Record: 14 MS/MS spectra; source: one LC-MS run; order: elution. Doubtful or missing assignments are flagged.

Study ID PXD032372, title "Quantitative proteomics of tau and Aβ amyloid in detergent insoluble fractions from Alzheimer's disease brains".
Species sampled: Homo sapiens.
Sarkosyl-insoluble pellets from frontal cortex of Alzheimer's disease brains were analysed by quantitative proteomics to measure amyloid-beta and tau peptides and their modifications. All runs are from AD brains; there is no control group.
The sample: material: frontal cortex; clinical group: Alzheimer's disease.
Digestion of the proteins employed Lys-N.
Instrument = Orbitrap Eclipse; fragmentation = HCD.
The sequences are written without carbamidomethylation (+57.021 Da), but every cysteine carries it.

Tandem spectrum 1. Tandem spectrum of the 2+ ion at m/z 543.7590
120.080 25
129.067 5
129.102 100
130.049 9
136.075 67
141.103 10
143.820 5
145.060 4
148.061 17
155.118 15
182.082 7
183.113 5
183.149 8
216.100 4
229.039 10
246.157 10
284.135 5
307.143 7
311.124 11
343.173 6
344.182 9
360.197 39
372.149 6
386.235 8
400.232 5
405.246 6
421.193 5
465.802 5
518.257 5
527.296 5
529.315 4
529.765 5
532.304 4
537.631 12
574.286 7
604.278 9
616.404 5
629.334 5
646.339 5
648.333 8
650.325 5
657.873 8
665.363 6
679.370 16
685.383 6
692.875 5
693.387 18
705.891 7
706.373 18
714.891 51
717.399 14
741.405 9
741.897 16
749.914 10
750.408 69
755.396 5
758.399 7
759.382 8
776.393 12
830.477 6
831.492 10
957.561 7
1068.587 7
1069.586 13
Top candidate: KYINEQYE
Estimated probability: 75%
Fragment ions:
* 148.061 = y1
* 311.124 = y2
* 405.246 = b3
* 648.333 = b5
* 776.393 = b6
* 130.049 = y1-H2O
* 136.075 = imm Y

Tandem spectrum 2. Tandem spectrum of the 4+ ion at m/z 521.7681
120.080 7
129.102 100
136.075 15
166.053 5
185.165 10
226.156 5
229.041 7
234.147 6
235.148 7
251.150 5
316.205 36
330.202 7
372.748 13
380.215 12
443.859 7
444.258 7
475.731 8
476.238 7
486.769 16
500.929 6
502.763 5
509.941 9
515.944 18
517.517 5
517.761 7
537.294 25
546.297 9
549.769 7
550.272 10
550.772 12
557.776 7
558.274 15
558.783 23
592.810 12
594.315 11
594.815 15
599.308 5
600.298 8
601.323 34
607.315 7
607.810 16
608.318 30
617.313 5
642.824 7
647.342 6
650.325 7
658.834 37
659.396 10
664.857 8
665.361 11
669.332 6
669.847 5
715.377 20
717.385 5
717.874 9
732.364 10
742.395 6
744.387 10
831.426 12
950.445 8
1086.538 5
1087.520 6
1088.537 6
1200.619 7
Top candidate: KYLDNIHLHPEEEKYR
Estimated probability: 75%
Fragment ions:
* 950.445 = y7
* 475.731 = y7++
* 1087.520 = y8
* 1200.619 = y9
* 669.332 = y10++
* 607.810 = b10-NH3++
* 517.517 = p-NH3++++
* 136.075 = imm Y

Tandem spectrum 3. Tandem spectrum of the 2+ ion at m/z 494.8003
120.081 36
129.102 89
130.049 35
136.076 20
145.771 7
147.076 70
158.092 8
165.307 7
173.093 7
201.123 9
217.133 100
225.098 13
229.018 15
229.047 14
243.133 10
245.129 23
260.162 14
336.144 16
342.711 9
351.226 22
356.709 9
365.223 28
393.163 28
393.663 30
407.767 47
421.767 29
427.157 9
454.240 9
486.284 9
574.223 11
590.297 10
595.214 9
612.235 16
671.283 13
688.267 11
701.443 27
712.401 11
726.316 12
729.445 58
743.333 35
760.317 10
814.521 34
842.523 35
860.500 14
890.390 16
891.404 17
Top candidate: KLRSPFLQ
Estimated probability: 50%
Fragment ions:
* 147.076 = y1
* 260.162 = y2
* 860.500 = y7
* 729.445 = b6
* 365.223 = b6++
* 842.523 = b7
* 421.767 = b7++
* 130.049 = y1-NH3
* 243.133 = y2-NH3
* 356.709 = b6-NH3++
* 701.443 = a6
* 486.284 = p-NH3++
* 120.081 = imm F

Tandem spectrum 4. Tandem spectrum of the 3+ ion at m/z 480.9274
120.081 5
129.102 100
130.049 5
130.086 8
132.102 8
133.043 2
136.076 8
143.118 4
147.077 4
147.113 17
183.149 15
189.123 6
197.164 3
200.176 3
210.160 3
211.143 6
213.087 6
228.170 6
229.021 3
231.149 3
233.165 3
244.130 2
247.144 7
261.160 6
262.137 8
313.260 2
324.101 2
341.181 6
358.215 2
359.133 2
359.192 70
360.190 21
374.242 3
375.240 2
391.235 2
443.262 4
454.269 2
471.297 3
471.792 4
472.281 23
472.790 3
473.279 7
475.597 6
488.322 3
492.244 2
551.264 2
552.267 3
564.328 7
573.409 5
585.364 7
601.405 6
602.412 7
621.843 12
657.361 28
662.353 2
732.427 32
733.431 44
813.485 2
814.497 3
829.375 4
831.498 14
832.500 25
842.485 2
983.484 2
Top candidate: unidentified
A peptide near this m/z would explain some peaks: KVFLLPDK (2+, m/z 480.30): y1 147.113, b2 228.170, y3 359.192, b3 375.240, b4 488.322, y5 585.364, b5 601.405, y6 732.427, b7 813.485, y7 831.498

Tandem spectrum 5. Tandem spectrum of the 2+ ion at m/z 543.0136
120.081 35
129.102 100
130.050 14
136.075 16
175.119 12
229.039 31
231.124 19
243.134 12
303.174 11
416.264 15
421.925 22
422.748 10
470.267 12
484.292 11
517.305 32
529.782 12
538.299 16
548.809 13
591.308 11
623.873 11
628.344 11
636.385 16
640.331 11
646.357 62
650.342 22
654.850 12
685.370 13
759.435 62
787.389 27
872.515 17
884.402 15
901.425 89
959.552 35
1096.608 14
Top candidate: unassigned
A peptide near this m/z would explain some peaks: KKHLEINPDHSIIETLRQ (4+, m/z 543.55): y3 416.264, b5 636.385, y6 759.435, y7 872.515, y8 959.552, y9 1096.608

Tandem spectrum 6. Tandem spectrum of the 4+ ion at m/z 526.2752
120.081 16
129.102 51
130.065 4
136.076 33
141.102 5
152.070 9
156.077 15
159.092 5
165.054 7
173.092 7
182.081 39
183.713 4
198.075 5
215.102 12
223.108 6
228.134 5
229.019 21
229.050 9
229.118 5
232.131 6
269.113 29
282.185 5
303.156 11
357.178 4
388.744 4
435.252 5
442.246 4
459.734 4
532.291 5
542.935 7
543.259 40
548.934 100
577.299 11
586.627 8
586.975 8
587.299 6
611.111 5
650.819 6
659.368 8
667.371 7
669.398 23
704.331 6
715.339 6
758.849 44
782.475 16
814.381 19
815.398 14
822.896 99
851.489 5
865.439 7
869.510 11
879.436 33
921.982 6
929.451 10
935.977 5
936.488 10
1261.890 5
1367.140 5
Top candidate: KSEMARHLREYQDLLNV
Estimated probability: 90%
Mass error: -1.0 ppm
Protein: Alpha-internexin (INA, Q16352)
Residues: 369-385
Fragment ions:
* 232.131 = y2
* 173.092 = b3++
* 822.896 = b13++
* 548.934 = b13+++
* 879.436 = b14++
* 586.627 = b14+++
* 935.977 = b15++
* 215.102 = y2-NH3
* 814.381 = b13-NH3++
* 357.178 = internal-QDL
* 136.076 = imm Y

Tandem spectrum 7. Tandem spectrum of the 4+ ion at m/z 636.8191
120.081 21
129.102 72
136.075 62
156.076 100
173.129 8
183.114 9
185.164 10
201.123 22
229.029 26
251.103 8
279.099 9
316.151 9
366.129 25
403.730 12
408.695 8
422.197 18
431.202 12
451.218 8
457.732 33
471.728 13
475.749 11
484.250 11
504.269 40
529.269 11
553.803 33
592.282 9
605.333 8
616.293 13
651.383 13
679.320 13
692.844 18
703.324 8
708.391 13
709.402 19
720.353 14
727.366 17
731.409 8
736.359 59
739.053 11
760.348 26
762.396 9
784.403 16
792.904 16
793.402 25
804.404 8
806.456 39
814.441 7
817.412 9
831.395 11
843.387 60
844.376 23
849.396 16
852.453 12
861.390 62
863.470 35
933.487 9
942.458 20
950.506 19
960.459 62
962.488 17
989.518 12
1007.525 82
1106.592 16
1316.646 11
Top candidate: KEVPYEDVENLIYENVAAIQAH
Estimated probability: 60%
Fragment ions:
* 156.076 = y1
* 709.402 = y7
* 792.904 = y14++
* 861.390 = b7
* 431.202 = b7++
* 960.459 = b8
* 1316.646 = b11
* 784.403 = y14-NH3++
* 843.387 = b7-H2O
* 844.376 = b7-NH3
* 422.197 = b7-H2O++
* 942.458 = b8-H2O
* 471.728 = b8-H2O++
* 136.075 = imm Y
* 793.402 = y14++ isotope

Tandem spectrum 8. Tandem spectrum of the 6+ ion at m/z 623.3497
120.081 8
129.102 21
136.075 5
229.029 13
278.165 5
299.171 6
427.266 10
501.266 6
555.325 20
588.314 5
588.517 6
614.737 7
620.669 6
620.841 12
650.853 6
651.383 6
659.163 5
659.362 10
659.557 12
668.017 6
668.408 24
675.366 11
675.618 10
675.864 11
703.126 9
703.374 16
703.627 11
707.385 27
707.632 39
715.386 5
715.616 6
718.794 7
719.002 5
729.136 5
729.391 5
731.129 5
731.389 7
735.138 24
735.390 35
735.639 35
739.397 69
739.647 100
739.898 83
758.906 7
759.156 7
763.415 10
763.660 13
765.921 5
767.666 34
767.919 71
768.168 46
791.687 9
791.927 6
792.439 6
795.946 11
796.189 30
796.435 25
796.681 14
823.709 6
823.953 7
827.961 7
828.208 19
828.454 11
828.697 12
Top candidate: KQAVQILQQVTVRLEERIRQASSQPRREYQP
Estimated probability: 60%
Fragment ions:
* 427.266 = b4
* 555.325 = b5
* 278.165 = b5++
* 668.408 = b6
* 120.081 = b2-H2O++
* 651.383 = b6-NH3
* 136.075 = imm Y

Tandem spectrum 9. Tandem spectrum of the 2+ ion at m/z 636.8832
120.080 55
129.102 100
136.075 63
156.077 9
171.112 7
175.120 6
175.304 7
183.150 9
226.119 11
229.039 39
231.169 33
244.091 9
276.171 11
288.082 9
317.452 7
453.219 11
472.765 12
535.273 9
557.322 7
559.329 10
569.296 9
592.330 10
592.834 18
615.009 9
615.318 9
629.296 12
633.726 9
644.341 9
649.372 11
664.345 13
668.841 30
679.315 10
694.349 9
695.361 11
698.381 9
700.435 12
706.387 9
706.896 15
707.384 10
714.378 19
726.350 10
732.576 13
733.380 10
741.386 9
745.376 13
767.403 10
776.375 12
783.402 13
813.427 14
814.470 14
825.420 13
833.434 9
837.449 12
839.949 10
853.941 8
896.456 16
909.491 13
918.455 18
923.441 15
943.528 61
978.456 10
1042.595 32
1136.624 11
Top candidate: KTPIFLNEVLV
Estimated probability: 75%
Fragment ions:
* 231.169 = y2
* 700.435 = b6
* 814.470 = b7
* 943.528 = b8
* 1042.595 = b9
* 714.378 = internal-PIFLNE
* 120.080 = imm F

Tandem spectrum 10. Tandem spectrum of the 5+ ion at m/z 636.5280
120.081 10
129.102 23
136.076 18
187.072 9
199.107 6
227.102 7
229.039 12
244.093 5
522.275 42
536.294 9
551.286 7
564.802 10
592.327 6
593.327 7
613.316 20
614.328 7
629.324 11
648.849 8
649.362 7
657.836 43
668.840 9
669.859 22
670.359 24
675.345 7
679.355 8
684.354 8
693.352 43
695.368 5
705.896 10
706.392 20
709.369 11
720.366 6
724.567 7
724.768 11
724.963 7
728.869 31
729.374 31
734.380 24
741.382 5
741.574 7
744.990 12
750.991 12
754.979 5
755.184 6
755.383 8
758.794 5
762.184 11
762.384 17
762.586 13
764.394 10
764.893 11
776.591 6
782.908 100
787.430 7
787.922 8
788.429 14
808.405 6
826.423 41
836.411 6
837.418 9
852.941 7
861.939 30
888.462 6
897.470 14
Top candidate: unknown

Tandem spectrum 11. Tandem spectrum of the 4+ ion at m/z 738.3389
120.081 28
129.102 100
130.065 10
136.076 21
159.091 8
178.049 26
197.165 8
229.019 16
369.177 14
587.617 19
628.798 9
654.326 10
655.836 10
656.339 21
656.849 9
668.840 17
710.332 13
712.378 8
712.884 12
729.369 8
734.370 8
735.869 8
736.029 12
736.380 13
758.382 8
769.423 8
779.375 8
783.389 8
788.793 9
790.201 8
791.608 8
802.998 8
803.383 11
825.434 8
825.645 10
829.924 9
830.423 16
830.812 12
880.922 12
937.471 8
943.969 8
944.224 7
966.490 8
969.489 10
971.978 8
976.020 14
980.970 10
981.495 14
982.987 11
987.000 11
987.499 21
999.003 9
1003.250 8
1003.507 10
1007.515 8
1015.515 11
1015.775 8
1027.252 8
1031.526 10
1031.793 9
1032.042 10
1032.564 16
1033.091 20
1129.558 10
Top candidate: unassigned

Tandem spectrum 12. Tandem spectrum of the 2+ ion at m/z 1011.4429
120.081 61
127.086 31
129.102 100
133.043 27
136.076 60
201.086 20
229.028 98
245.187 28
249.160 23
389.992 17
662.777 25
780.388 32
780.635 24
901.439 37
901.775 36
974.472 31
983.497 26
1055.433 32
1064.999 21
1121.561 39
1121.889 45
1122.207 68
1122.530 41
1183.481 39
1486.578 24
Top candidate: KQNCFDDFQCAAEYLI
Estimated probability: 60%
Fragment ions:
* 245.187 = y2
* 1055.433 = b8
* 1183.481 = b9
* 120.081 = imm F
* 133.043 = imm C(cam)
* 136.076 = imm Y

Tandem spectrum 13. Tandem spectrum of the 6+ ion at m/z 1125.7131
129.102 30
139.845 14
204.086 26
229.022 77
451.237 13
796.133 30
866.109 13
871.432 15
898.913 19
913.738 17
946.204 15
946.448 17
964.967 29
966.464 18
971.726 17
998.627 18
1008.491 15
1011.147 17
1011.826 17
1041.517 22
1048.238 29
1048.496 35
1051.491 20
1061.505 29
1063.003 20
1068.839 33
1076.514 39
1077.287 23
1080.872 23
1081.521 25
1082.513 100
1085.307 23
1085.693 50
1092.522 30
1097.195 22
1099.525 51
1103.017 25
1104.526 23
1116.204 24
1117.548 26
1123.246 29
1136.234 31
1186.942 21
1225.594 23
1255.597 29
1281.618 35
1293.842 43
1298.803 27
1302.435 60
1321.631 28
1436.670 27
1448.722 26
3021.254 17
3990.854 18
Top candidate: no peptide assigned

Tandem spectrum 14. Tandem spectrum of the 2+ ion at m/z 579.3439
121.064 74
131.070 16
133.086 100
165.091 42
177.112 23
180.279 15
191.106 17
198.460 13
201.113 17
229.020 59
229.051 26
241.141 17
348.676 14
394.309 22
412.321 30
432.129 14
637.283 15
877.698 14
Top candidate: unassigned